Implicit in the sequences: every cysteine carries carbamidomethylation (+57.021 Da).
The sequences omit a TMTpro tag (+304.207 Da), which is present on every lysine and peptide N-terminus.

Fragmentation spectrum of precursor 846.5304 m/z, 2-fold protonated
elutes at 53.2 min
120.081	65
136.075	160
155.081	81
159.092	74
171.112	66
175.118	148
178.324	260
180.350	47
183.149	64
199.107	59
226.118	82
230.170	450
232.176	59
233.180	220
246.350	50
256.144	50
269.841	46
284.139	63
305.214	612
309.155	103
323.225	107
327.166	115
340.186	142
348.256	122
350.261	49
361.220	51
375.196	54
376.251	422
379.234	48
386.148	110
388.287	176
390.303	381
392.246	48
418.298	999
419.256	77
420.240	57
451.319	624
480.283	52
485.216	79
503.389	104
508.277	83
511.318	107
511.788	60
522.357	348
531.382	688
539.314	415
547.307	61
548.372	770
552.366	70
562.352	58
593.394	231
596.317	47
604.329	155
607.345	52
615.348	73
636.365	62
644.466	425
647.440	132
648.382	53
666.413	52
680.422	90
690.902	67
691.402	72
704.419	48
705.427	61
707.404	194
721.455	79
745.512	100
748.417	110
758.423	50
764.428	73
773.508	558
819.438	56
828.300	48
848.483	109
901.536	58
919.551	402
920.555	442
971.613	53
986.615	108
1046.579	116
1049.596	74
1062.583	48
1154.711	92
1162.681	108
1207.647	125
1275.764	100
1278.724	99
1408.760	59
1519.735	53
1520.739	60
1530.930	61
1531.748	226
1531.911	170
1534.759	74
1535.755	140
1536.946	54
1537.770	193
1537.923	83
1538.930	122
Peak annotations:
451.32,y1 +K
522.36,y2 +A
593.39,y3 +A
721.46,y4 +Q
919.55,y6 +PT
418.30,b1 +L
531.38,b2 +I
644.47,b3 +L
773.51,b4 +E
971.61,b6 +PT
704.42,y4-NH3
901.54,y6-H2O
390.30,a1
503.39,a2
745.51,a4
309.16,internal-PTQ-H2O
327.17,internal-PTQ
340.19,internal-LEP
305.21,cleaved tag
920.56,y6 13C
ID: LILEPTQAAK
Chance of being right: 99%
Matched intensity: 42% | Backbone bonds with an ion: 8 of 9 | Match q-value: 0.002 | From protein: Midasin (MDN1, Q9NU22) | Protein positions: 5333-5342 | Species: Homo sapiens | Precursor neutral mass: 1691.046 Da | Residues whose order the peaks leave open: P5-T6

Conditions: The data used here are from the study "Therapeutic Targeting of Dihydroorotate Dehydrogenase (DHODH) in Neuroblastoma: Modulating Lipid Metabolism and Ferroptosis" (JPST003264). Sample origin: Homo sapiens. Sample conditions: strain: SK-N-BE(2)C; material: cells; medium: DMEM with 10% fetal bovine serum; mixed conditions: Regorafenib vs DMSO vehicle, DHODH shRNA knockdown vs LacZ control; fraction: fraction 7. Digestion was done with trypsin. The peptide ions were fragmented by HCD; the mass spectrometer was Orbitrap Fusion Lumos.